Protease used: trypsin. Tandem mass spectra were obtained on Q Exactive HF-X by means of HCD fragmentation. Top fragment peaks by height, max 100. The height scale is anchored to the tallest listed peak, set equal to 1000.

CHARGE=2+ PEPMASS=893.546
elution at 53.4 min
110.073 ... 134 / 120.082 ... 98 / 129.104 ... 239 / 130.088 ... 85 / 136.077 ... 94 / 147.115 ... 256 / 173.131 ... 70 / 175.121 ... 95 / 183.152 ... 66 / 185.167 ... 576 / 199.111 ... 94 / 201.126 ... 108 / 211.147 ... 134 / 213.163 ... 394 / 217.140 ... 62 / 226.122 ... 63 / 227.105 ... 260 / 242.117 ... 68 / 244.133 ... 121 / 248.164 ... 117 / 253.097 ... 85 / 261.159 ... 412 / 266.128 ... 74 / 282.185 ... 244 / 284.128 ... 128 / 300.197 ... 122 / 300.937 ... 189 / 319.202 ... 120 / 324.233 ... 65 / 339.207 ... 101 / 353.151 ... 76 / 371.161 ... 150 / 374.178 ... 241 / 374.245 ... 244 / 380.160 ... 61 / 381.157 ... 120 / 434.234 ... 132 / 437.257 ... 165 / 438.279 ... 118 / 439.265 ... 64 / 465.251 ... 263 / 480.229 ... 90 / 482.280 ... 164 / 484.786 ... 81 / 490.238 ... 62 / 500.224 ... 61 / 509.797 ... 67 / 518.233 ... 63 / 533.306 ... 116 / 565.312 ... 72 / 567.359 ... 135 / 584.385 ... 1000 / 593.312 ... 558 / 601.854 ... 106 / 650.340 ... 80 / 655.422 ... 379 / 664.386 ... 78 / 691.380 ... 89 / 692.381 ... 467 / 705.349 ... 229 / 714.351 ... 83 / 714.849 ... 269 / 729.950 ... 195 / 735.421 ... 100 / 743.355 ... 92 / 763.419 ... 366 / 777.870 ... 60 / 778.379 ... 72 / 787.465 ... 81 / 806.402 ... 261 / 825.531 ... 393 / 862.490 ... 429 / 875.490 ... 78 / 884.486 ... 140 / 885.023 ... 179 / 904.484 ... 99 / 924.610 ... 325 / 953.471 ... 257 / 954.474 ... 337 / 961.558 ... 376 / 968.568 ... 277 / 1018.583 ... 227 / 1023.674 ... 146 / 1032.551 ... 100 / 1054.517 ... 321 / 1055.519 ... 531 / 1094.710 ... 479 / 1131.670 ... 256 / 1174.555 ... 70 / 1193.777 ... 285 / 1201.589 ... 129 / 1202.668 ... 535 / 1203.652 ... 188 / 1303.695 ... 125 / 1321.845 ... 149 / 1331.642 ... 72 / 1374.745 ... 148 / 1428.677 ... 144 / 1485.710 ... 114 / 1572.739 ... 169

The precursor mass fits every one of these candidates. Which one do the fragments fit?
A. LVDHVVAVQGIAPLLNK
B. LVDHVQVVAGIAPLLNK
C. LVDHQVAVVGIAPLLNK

C, peptide LVDHQVAVVGIAPLLNK. The matched b and y ions number 17 for A, 19 for B and 23 for C.

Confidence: 0.99
Peak annotations: 147.12 [y1 +K], 261.16 [y2 +N], 374.25 [y3 +L], 584.39 [y5 +PL], 655.42 [y6 +A], 825.53 [y8 +GI], 1023.67 [y10 +VV], 1094.71 [y11 +A], 1193.78 [y12 +V], 1321.85 [y13 +Q], 729.95 [y14^2 +H], 787.47 [y15^2 +D], 213.16 [b2 +LV], 465.25 [b4 +DH], 593.31 [b5 +Q], 692.38 [b6 +V], 763.42 [b7 +A], 862.49 [b8 +V], 961.56 [b9 +V], 1018.58 [b10 +G], 509.80 [b10^2], 1131.67 [b11 +I], 601.85 [b12^2 +A], 129.10 [y1-H2O], 130.09 [y1-NH3], 244.13 [y2-NH3], 567.36 [y5-NH3], 185.17 [a2], 300.20 [a3], 437.26 [a4], 664.39 [a6], 735.42 [a7], 885.02 [prec-NH3^2], 183.15 [internal PL-CO], 211.15 [internal PL], 253.10 [internal DH], 266.13 [internal HQ], 282.19 [internal IAP], 324.23 [internal PLL], 339.21 [internal GIAP], 381.16 [internal DHQ], 438.28 [internal PLLN], 480.23 [internal VDHQ], 110.07 [Imm-H]
Another precursor seems to contribute: VLSGPEFTFTGDVDATK (2+), giving 248.16 [y2], 319.20 [y3], 434.23 [y4], 705.35 [y7], 806.40 [y8], 953.47 [y9], 1054.52 [y10], 1201.59 [y11]